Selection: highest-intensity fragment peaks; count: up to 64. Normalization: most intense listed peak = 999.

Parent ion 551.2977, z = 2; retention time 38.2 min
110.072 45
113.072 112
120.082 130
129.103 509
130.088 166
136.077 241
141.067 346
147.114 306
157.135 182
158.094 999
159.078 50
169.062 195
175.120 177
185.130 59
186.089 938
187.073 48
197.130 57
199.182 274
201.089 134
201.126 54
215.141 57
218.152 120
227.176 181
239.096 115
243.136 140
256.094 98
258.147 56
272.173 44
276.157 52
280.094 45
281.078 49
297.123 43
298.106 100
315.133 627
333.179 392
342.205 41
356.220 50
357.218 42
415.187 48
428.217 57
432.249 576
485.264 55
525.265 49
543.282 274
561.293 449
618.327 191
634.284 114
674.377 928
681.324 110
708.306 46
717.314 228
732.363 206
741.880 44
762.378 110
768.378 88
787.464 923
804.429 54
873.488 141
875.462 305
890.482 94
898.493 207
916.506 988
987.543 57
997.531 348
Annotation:
m/z 129.103: y(1)-H2O
m/z 130.088: y(1)-NH3
m/z 147.114: y(1)
m/z 158.094: a(2)
m/z 159.078: internal GE-CO
m/z 169.062: b(2)-NH3
m/z 186.089: b(2)
m/z 187.073: internal GE
m/z 199.182: internal II-CO
m/z 201.089: internal AE
m/z 215.141: internal EI-CO
m/z 227.176: internal II
m/z 243.136: internal EI
m/z 258.147: y(2)-H2O
m/z 276.157: y(2)
m/z 297.123: b(3)-H2O
m/z 298.106: b(3)-NH3
m/z 315.133: b(3)
m/z 333.179: y(3)
m/z 342.205: internal IEV
m/z 356.220: internal EII
m/z 415.187: internal EVGE
m/z 428.217: b(4)
m/z 432.249: y(4)
m/z 485.264: internal EIIE
m/z 543.282: y(5)-H2O
m/z 561.293: y(5)
m/z 674.377: y(6)
m/z 787.464: y(7)
m/z 898.493: y(8)-H2O
m/z 916.506: y(8)
m/z 987.543: y(9)
Top candidate: NAEIIEVGEK - confident
Modified residues: none | Formula: C47H80N12O18 | Mass error: +8.6 ppm | Matched intensity: 71% | Bonds covered: 9 of 9 | Protein: Echinoderm microtubule-associated protein-like 5 (EML5, Q05BV3) | Position in protein: 1672-1681 | Taxon: Homo sapiens | Observed mass: 1100.581 Da

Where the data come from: The sample was obtained from Homo sapiens. Protease used: trypsin. For these spectra the fragmentation method was HCD.